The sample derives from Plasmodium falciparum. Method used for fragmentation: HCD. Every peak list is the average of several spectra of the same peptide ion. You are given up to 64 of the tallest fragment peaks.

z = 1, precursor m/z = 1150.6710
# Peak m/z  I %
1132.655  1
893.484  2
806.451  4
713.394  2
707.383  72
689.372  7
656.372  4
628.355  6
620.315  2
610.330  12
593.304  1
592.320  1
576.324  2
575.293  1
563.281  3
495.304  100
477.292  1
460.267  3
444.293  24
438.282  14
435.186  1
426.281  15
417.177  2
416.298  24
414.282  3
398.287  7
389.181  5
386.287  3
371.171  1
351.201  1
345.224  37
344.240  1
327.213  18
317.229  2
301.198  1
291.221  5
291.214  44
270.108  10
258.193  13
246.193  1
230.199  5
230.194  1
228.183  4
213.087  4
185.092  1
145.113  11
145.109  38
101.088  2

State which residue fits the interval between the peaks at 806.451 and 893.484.
Delta = 87.033; match: serine (S) (residue mass 87.032).

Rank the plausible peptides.
(itraq4)-LSVPDGFK(itraq4) (firm)

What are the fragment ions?
y1+: 291.214
y2+: 438.282
y3+: 495.304
y4+: 610.330
y5+: 707.383
y6+: 806.451
y7+: 893.484
b1+: 258.193
b2+: 345.224
b3+: 444.293
b5+: 656.372
b6+: 713.394
y3-H2O+: 477.292
y4-H2O+: 592.320
y4-NH3+: 593.304
y5-H2O+: 689.372
a1+: 230.199
a2+: 317.229
a3+: 416.298
p-H2O+: 1132.655
internal PD-CO: 185.092
internal PD: 213.087
internal PDG: 270.108
internal PDGF: 417.177
intact tag: 145.109

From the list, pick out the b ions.
b1, b2, b3, b5 and b6.

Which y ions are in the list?
y1, y2, y3, y4, y5, y6 and y7.